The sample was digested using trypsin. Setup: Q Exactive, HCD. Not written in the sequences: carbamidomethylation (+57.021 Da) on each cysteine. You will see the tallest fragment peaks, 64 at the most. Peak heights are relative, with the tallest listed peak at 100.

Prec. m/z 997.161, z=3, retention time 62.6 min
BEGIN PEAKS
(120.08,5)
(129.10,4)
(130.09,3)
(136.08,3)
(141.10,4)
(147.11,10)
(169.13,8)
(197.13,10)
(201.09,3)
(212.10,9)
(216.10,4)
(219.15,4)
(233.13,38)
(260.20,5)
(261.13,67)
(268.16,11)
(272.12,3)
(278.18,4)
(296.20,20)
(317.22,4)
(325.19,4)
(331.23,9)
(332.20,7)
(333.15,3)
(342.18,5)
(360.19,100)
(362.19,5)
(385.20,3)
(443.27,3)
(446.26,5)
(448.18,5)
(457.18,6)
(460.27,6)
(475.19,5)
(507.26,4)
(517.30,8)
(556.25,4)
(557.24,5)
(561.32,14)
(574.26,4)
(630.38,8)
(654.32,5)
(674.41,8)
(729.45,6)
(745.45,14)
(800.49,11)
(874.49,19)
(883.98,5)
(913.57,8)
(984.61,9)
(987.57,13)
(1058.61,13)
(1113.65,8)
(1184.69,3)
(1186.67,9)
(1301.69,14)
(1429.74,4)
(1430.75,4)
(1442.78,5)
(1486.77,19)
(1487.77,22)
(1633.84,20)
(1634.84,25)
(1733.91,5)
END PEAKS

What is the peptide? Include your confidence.
GMNTAVGDEGGYAPNLGSNAEALAVIAEAVK - 0.99

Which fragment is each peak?
129.10 is y(1)-H2O, 130.09 is y(1)-NH3, 136.08 is imm. Y, 147.11 is y(1), 317.22 is y(3), 446.26 is y(4), 457.18 is b(5)-H2O, 475.19 is b(5), 517.30 is y(5), 556.25 is b(6)-H2O, 557.24 is b(6)-NH3, 574.26 is b(6), 630.38 is y(6), 729.45 is y(7), 800.49 is y(8), 883.98 is y(18)²⁺, 913.57 is y(9), 984.61 is y(10), 1113.65 is y(11), 1184.69 is y(12), 1442.78 is y(15)

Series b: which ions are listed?
b5 and b6.

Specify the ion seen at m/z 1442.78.
m/z 1442.78 corresponds to y(15), i.e. the last 15 residues (GSNAEALAVIAEAVK), charge 1+.

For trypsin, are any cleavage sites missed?
No missed cleavages.

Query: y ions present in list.
y1, y3, y4, y5, y6, y7, y8, y9, y10, y11, y12, y15 and y18.